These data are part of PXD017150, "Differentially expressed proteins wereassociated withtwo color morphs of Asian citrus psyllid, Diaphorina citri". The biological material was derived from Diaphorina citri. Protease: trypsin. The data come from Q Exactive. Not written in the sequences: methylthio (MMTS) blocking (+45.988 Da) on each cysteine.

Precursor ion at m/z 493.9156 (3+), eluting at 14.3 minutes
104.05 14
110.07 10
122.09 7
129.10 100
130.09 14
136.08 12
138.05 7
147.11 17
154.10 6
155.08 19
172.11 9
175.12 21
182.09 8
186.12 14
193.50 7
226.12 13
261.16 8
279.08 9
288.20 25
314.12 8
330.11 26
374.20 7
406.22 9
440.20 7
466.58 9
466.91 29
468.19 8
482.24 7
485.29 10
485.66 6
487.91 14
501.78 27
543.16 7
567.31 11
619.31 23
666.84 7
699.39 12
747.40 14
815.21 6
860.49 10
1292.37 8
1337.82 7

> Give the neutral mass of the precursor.
By the relation M = (m/z − 1.00728) × 3, M is 1478.725 Da.

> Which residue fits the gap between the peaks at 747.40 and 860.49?
The residue mass of leucine or isoleucine (L/I) is 113.08, which matches the gap of 113.09.

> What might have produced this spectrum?
QAM[+15.9949]MAALKEQTNK
Confidence in the match: 90%
Other candidates: QAMM[+15.9949]AALKEQTNK (5%)

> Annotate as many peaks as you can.
y(1) +K = 147.11 | y(2) +N = 261.16 | y(5) +EQT = 619.31 | y(6) +K = 747.40 | y(6)++ = 374.20 | y(7) +L = 860.49 | y(9)++ +AA = 501.78 | y(10)++ +M = 567.31 | y(1)-H2O = 129.10 | y(1)-NH3 = 130.09 | b(2)-H2O = 182.09 | b(3)-NH3 = 330.11 | a(2) = 172.11 | precursor-H2O+++ = 487.91 | imm M = 104.05

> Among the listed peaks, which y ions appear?
y1, y2, y5, y6, y7, y9 and y10.

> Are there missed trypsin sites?
1 (after K8).